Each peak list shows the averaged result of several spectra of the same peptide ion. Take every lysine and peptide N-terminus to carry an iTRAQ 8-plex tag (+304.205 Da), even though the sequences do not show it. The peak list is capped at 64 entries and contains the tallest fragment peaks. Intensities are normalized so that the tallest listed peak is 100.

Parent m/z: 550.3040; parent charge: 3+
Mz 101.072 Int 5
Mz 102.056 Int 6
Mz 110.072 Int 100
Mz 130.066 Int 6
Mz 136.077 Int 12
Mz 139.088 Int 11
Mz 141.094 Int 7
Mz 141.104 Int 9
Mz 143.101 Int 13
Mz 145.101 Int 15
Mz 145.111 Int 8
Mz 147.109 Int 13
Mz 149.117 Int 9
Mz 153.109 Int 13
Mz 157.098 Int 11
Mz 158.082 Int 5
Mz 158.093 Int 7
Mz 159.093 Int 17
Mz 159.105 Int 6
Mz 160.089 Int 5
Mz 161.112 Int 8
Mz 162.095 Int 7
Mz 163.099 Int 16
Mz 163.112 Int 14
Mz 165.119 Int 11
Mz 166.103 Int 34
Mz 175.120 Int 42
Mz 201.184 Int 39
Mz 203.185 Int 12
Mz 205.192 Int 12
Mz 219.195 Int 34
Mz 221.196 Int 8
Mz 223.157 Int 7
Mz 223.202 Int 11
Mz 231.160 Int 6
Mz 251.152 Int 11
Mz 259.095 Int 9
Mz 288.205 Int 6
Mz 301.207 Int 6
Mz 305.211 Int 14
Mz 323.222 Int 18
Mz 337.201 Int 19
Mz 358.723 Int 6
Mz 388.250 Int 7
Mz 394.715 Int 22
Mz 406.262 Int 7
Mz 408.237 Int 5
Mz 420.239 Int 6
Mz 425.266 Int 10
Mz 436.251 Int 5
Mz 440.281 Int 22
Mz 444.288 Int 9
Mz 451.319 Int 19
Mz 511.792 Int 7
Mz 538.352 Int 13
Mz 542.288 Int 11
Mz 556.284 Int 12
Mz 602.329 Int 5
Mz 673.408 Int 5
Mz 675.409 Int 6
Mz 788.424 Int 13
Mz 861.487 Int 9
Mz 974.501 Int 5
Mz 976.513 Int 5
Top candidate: RPDDWHLHLR (confidence 99%)
Formula: C67[13C]7H113N24[15N]O18 | Protein: Dihydroorotase (pyrC, P05020) | Residues: 12-21 | Species: Escherichia coli | Residues whose order the peaks leave open: P2-D3
Interpreted peaks:
  110.072 imm(H)
  158.093 y_1-NH3+
  159.093 imm(W)
  175.120 y_1+
  231.160 b_1++
  288.205 y_2+
  305.211 intact tag
  337.201 b_3++
  394.715 b_4++
  408.237 y_3-NH3+
  425.266 y_3+
  538.352 y_4+
  556.284 b_6++
  675.409 y_5+
  788.424 b_4+
  861.487 y_6+
  974.501 b_5+
  976.513 y_7+

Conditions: The sample originates from Escherichia coli. The method of fragmentation was HCD.